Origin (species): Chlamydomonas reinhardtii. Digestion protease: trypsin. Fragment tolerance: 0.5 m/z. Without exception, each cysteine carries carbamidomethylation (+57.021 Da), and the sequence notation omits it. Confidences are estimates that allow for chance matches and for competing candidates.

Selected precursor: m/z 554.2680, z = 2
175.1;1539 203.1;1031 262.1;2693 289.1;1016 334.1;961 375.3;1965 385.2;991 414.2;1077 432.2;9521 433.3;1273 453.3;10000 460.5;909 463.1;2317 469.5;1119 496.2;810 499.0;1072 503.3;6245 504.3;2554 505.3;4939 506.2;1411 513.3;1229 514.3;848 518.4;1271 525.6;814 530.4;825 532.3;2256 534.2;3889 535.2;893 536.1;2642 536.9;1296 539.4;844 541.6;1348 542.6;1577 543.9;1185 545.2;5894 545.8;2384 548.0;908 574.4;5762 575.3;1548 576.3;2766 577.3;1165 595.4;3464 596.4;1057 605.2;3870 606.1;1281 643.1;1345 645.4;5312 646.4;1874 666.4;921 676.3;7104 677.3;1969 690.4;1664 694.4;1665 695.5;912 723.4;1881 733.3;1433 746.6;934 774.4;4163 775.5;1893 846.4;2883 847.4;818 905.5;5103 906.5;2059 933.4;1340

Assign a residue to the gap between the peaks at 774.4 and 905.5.
The gap equals 131.1 and corresponds to methionine (M), which has a residue mass of 131.0.

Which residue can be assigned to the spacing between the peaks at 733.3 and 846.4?
The gap amounts to 113.1; the matching residue is leucine or isoleucine (L/I) at residue mass 113.1.

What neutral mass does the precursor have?
(m/z − 1.00728) × 2 = 1106.521 Da.

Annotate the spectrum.
- y2, 262.1
- y3, 375.3
- y4, 432.2
- y5, 503.3
- y6, 574.4
- y7, 645.4
- y8, 774.4
- y9, 905.5
- y9^2+, 453.3
- b2, 203.1
- b3, 334.1
- b4, 463.1
- b5, 534.2
- b6, 605.2
- b7, 676.3
- b8, 733.3
- b9, 846.4
- b10, 933.4
- y4-H2O, 414.2
- y1 or a2, 175.1
- prec-H2O^2+, 545.2
- y4 13C, 433.3
- y5 13C, 504.3
- b5 13C, 535.2
- y6 13C, 575.3
- b6 13C, 606.1
- y7 13C, 646.4
- b7 13C, 677.3
- y8 13C, 775.5
- b9 13C, 847.4
- y9 13C, 906.5

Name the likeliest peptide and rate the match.
AMMEAAAGLSR, very high, 99%